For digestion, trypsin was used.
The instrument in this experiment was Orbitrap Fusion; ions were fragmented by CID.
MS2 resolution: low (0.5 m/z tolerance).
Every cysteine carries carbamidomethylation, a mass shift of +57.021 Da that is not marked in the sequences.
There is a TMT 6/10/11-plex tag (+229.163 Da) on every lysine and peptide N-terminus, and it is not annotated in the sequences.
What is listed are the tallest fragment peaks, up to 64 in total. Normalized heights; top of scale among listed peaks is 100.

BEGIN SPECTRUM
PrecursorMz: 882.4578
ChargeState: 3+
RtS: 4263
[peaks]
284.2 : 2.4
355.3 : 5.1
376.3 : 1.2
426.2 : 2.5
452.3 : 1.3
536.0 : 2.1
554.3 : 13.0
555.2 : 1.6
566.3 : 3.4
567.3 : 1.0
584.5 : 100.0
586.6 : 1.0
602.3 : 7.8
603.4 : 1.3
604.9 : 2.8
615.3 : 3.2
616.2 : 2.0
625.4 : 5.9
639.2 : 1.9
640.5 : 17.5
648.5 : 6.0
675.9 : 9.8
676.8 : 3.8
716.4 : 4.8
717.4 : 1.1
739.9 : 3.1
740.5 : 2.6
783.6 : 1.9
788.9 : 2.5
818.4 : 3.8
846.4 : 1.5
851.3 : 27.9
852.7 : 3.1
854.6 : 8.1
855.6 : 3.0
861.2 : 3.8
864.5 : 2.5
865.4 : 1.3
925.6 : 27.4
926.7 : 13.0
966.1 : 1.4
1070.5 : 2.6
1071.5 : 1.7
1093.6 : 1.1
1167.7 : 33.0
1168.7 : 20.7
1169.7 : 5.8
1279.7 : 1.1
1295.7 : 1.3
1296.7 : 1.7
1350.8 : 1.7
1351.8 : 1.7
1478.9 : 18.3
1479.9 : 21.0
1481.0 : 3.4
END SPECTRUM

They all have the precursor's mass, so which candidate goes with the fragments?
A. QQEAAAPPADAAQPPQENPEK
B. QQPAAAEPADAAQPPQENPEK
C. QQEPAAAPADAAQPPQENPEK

Choice C (QQEPAAAPADAAQPPQENPEK).

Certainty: firm, 99%
Annotation: [(584.5, "y(8)^2+"), (1167.7, "y(8)"), (925.6, "b(7)"), (1479.9, "b(13) M+1"), (1168.7, "y(8) M+1"), (1478.9, "b(13)"), (640.5, "b(11)^2+"), (926.7, "b(7) M+1"), (675.9, "b(12)^2+"), (854.6, "b(6)"), (602.3, "y(3)"), (648.5, "y(9)^2+"), (716.4, "y(4)"), (861.2, "y(14)^2+"), (615.3, "b(3)"), (739.9, "b(13)^2+"), (855.6, "b(6) M+1"), (604.9, "b(10)^2+"), (1070.5, "y(7)"), (536.0, "y(7)^2+"), (1351.8, "b(12) M+1"), (1071.5, "y(7) M+1"), (1350.8, "b(12)"), (603.4, "y(3) M+1"), (717.4, "y(4) M+1"), (1279.7, "b(11)")]